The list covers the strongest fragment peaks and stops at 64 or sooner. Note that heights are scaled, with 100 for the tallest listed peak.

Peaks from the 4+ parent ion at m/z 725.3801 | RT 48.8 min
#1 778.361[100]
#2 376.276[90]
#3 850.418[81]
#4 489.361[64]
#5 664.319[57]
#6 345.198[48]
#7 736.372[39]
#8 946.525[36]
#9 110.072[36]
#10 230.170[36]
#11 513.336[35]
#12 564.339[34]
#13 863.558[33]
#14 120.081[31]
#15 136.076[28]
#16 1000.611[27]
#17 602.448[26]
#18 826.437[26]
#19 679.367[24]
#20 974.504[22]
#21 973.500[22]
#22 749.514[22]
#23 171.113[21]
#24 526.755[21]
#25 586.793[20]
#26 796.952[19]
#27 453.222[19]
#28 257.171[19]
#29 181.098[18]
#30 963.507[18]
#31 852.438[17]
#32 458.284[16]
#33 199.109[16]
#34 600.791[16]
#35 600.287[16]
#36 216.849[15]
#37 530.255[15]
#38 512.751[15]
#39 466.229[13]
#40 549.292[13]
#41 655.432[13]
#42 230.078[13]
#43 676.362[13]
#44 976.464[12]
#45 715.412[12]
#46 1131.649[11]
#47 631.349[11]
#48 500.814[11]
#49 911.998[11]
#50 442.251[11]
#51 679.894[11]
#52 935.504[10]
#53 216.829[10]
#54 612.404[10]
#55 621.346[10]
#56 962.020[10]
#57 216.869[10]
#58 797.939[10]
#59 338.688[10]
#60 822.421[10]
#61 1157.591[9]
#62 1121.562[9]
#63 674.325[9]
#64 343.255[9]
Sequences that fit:
* (+229.16)-STMDNPTTTQYANLMHNFILK(+229.16) (0.99)
PTMs: a TMT 6/10/11-plex tag on the N-terminus and a TMT 6/10/11-plex tag on K21 | Theoretical neutral mass: 2897.4821 Da | Error: +3.2 ppm | Observed mass: 2897.491 Da | Order not fixed by the main ion series: S1-M3, P6-T7, T8-Q10, N13-L14
Fragment matches: immonium H at 110.072, immonium F at 120.081, immonium Y at 136.076, int. PT-CO at 171.113, int. PT-H2O at 181.098, int. PT at 199.109, int. DN at 230.078, cleaved tag at 230.170, y1 at 376.276, y2 at 489.361, y6 2+ at 500.814, b3 at 549.292, y3 at 602.448, b4 at 664.319, y9 2+ at 679.894, y10 2+ at 715.412, y4 at 749.514, b5 at 778.361, y11 2+ at 796.952, y5 at 863.558, y14 2+ at 962.020, b7 at 976.464, y6 at 1000.611, y7 at 1131.649
Likely interfering peptide: (+229.16)-LDYDNIPTVVFSHPPIGTVGLTEDEAVHK(+229.16) [z=5] - b2 at 458.284, y2 at 513.336, y3 at 612.404, b3 at 621.346, b4 at 736.372, b5 at 850.418, b6 at 963.507

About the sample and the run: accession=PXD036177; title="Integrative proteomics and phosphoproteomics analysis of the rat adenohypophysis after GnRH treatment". The biological material was derived from Rattus norvegicus. Recorded for this sample: material: adenohypophysis; multiplexed conditions: negative control and GnRH (gonadorelin) treated. Digested with trypsin. Precursors were fragmented using HCD; instrument: Q Exactive HF.